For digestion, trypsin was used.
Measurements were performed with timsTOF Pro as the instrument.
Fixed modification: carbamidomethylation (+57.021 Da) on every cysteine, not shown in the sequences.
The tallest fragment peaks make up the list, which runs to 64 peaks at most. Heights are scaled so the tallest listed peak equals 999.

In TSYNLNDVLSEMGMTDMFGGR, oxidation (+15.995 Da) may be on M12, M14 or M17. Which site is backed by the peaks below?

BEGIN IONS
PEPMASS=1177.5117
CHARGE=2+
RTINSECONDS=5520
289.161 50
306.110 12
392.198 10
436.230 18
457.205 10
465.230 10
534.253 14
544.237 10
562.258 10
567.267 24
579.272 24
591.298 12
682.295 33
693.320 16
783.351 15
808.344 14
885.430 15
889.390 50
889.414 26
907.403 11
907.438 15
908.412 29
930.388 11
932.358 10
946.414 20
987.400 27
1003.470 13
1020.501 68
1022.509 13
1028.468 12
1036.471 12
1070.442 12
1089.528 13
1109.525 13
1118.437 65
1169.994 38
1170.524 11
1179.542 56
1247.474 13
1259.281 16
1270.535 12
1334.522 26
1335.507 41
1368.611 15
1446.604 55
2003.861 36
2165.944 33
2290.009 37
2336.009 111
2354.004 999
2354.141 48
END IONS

y8 at 930.388 and y9 at 987.400 can be explained by M14 but not by M12. On the basis of y5 at 567.267, y6 at 682.295 and y7 at 783.351, the site that fits is M14, not M17. The modification is located at M14, i.e. TSYNLNDVLSEMGM(ox)TDMFGGR.

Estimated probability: 98%
Fragment assignments: {"289.161": "y3", "436.230": "y4", "567.267": "y5", "682.295": "y6", "783.351": "y7", "930.388": "y8", "987.400": "y9", "1118.437": "y10", "1247.474": "y11", "1334.522": "y12", "2165.944": "y19", "579.272": "b5", "693.320": "b6", "808.344": "b7", "907.403": "b8", "1020.501": "b9", "562.258": "b5-NH3", "889.414": "b8-H2O", "1003.470": "b9-NH3", "1089.528": "b10-H2O", "2354.004": "precursor", "306.110": "internal GM(ox)T", "457.205": "internal NLND"}